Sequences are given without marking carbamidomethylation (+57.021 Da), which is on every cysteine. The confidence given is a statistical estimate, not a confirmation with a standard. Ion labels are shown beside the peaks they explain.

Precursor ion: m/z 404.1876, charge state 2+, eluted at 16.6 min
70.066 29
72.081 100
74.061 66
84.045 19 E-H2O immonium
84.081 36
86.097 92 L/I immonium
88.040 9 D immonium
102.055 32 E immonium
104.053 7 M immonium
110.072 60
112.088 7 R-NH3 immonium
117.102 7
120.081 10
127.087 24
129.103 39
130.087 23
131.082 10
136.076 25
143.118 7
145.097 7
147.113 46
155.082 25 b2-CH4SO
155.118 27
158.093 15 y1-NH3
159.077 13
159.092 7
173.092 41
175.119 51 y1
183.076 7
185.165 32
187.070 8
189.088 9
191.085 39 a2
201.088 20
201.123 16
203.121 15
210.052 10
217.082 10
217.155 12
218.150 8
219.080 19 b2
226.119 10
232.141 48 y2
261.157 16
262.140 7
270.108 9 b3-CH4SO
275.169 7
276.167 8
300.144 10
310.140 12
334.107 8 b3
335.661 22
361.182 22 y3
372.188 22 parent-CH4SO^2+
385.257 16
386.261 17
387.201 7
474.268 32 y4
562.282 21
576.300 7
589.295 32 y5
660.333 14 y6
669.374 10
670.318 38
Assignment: M(ox)ADLEGR
Certainty: secure, 99%
Precursor mass error: +1.7 ppm | Intensity explained: 35% | Bonds covered: 6 of 6 | Protein match: Intermediate filament protein ifa-4 (ifa-4, P90900) | Protein positions: 342-348 | Neutral mass: 806.361 Da | Residues the ladder does not order: none

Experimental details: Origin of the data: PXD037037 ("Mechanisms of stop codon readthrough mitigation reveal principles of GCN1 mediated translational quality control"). Organisms in this study: Caenorhabditis elegans and Homo sapiens. The protein sample was treated with trypsin for digestion. Data were collected with HCD fragmentation on Q Exactive HF.